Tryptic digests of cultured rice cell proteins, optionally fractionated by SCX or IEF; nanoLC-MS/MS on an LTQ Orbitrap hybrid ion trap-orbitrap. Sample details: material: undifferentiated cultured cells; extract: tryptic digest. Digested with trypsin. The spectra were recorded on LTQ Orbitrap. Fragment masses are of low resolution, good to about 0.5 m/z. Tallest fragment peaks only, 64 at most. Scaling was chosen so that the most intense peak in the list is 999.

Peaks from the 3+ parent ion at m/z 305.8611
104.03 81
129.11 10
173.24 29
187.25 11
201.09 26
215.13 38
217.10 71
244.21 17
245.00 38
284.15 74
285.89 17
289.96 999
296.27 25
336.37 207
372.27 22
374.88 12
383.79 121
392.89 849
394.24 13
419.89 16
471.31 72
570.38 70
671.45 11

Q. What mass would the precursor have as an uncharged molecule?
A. Neutral mass: 914.561 Da; formula: (m/z − 1.00728) × 3.

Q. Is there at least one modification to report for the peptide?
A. No, there is none to report.

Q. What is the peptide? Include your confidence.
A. MLTVVKPK
ID confidence: confident, 99%

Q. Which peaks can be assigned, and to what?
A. 104.03 (imm(M)), 217.10 (a2), 244.21 (y2), 245.00 (b2), 336.37 (y6²⁺), 372.27 (y3), 383.79 (y7-H2O²⁺), 392.89 (y7²⁺), 471.31 (y4), 570.38 (y5), 671.45 (y6)

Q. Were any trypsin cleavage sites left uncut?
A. None.

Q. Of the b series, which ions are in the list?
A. b2.

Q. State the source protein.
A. COP9 signalosome complex subunit 8 (Os04g0428900, A0A8J8XGD9), residues 165 to 172.